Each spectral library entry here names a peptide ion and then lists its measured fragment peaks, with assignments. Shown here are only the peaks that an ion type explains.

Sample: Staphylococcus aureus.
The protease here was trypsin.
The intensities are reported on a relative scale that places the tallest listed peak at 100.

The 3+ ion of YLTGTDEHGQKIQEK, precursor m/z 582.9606
129.103 | 23 "y1-18"
130.086 | 4 "y1-17"
136.076 | 100 "imm Y"
147.113 | 10 "y1"
215.139 | 2 "internal LT"
249.160 | 69 "a2"
258.145 | 7 "y2-18"
276.156 | 8 "y2"
277.155 | 16 "b2"
375.151 | 3 "internal TGTD"
386.203 | 5 "y3-18"
387.189 | 6 "y3-17"
404.216 | 6 "y3"
484.269 | 10 "y8^2"
499.296 | 3 "y4-18"
517.298 | 7 "y4"
548.794 | 6 "y9^2"
606.303 | 4 "y10^2"
645.393 | 4 "y5"
656.833 | 6 "y11^2"
676.332 | 4 "y12-18^2"
685.343 | 18 "y12^2"
726.859 | 10 "y13-18^2"
727.357 | 10 "b13-18^2"
735.864 | 62 "y13^2"
783.401 | 6 "y14-18^2"
792.403 | 10 "y14^2"
830.475 | 15 "y7"
967.543 | 7 "y8"
Probability: 99%

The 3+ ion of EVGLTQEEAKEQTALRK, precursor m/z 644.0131
143.118 | 13 "internal GL-28"
147.113 | 14 "y1"
171.113 | 5 "internal GL"
201.124 | 83 "a2"
211.108 | 19 "b2-18"
229.118 | 14 "b2"
230.114 | 15 "internal TQ"
258.109 | 7 "internal QE"
258.145 | 9 "a3"
268.130 | 6 "b3-18"
272.160 | 6 "internal GLT"
286.140 | 14 "b3"
303.214 | 7 "y2"
359.158 | 6 "internal TQE"
371.229 | 6 "internal VGLT"
381.215 | 6 "b4-18"
482.262 | 16 "b5-18"
488.198 | 7 "internal TQEE"
522.808 | 6 "y9^2"
578.326 | 7 "y10-18^2"
587.327 | 8 "y10^2"
588.380 | 11 "y5"
651.855 | 36 "y11^2"
706.883 | 13 "y12-18^2"
707.377 | 32 "y12-17^2"
715.883 | 28 "y12^2"
757.403 | 11 "y13-18^2"
757.901 | 15 "y13-17^2"
766.409 | 100 "y13^2"
822.953 | 7 "y14^2"
842.950 | 10 "y15-17^2"
845.477 | 22 "y7"
851.461 | 86 "y15^2"
973.577 | 8 "y8"
1044.624 | 15 "y9"
1173.661 | 13 "y10"
1302.712 | 8 "y11"
Probability: 99%

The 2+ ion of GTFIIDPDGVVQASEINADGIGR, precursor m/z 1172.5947
175.119 | 3 "y1"
199.181 | 2 "internal II-28"
213.087 | 3 "internal DP"
227.175 | 1 "internal II"
232.141 | 12 "y2"
233.165 | 11 "internal FI-28"
249.124 | 2 "internal TF"
261.160 | 7 "internal FI"
270.108 | 3 "internal PDG"
288.135 | 62 "b3-18"
306.145 | 41 "b3"
342.204 | 5 "internal IID"
345.226 | 1 "y3"
362.207 | 1 "internal TFI"
369.177 | 10 "internal PDGV"
385.136 | 2 "internal DPDG"
391.234 | 25 "a4"
401.218 | 6 "b4-18"
402.247 | 45 "y4"
419.229 | 48 "b4"
468.246 | 6 "internal PDGVV"
489.274 | 6 "internal FIID"
504.318 | 8 "a5"
514.303 | 5 "b5-18"
517.273 | 7 "y5"
532.314 | 9 "b5"
588.311 | 7 "y6"
596.305 | 4 "internal PDGVVQ"
619.346 | 2 "a6"
629.330 | 5 "b6-18"
647.341 | 6 "b6"
702.354 | 18 "y7"
815.438 | 12 "y8"
840.424 | 2 "y17-18^2"
840.919 | 3 "y17-17^2"
849.428 | 17 "y17^2"
898.428 | 2 "b9-18"
906.943 | 2 "y18^2"
916.442 | 2 "b9"
944.480 | 7 "y9"
997.500 | 3 "b10-18"
1015.509 | 7 "b10"
1031.513 | 23 "y10"
1084.548 | 1 "y11-18"
1085.534 | 1 "y11-17"
1096.571 | 1 "b11-18"
1102.550 | 27 "y11"
1114.578 | 3 "b11"
1212.600 | 3 "y12-18"
1213.585 | 8 "y12-17"
1230.609 | 31 "y12"
1312.661 | 2 "y13-17"
1313.668 | 2 "b13"
1329.678 | 42 "y13"
1428.746 | 5 "y14"
1468.754 | 1 "y15-17"
1485.768 | 26 "y15"
1600.795 | 7 "y16"
1679.839 | 4 "y17-18"
1680.828 | 6 "y17-17"
1697.850 | 100 "y17"
1795.858 | 4 "y18-17"
1812.874 | 43 "y18"
1925.965 | 16 "y19"
Probability: 99%

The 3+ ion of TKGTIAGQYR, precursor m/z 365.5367
84.045 | 22 "imm Q-17"
84.081 | 45 "imm K-17"
86.097 | 100 "imm L/I"
101.071 | 40 "imm Q"
112.087 | 4 "imm R-17"
136.076 | 9 "imm Y"
158.093 | 6 "y1-17"
175.119 | 20 "y1"
212.140 | 3 "b2-18"
230.150 | 7 "b2"
253.622 | 5 "y4-17^2"
269.161 | 3 "b3-18"
321.157 | 11 "y2-17"
338.182 | 24 "y2"
370.208 | 8 "b4-18"
388.219 | 17 "b4"
448.233 | 4 "y3-18"
449.213 | 6 "y3-17"
466.243 | 16 "y3"
473.309 | 4 "a5"
483.298 | 6 "b5-18"
501.303 | 14 "b5"
506.236 | 13 "y4-17"
523.263 | 84 "y4"
577.276 | 4 "y5-17"
594.301 | 42 "y5"
Probability: 99%